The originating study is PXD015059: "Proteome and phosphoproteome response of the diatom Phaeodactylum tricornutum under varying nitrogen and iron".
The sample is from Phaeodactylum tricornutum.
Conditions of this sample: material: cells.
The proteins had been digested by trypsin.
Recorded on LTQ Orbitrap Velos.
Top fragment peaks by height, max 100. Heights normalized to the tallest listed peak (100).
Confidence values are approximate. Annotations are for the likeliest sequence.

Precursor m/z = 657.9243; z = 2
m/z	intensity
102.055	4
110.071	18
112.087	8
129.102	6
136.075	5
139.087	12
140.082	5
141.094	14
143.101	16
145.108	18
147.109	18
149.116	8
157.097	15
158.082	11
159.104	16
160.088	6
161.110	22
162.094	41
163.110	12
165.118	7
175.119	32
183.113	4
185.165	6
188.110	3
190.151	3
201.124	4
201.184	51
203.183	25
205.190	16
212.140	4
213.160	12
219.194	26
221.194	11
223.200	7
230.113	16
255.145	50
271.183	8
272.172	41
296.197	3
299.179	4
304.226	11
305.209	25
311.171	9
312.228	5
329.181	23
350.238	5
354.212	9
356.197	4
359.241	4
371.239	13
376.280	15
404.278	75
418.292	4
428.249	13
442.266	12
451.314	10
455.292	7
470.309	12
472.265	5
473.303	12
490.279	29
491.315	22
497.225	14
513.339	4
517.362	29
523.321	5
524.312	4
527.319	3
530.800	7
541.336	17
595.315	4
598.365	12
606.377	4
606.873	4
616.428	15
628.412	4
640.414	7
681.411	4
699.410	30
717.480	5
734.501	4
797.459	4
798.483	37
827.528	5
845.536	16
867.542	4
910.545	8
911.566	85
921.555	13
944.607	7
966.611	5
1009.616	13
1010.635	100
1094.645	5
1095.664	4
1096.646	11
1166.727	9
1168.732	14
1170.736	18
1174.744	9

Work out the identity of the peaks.
immonium R-17 (112.087), y1 (175.119), y2-17 (255.145), y2 (272.172), int. VVP (296.197), int. VTQ-18 (311.171), int. VTQ (329.181), y3-17 (354.212), y3 (371.239), a1 (376.280), b1 (404.278), int. VTQV (428.249), int. LVTQ (442.266), y4 (470.309), b2 (517.362), y5 (598.365), b3 (616.428), y6-18 (681.411), y6 (699.410), b4 (717.480), y7 (798.483), b5-18 (827.528), b5 (845.536), y8 (911.566), b6 (944.607)

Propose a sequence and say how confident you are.
[+304.2054]-VLVTQVVPR - near certain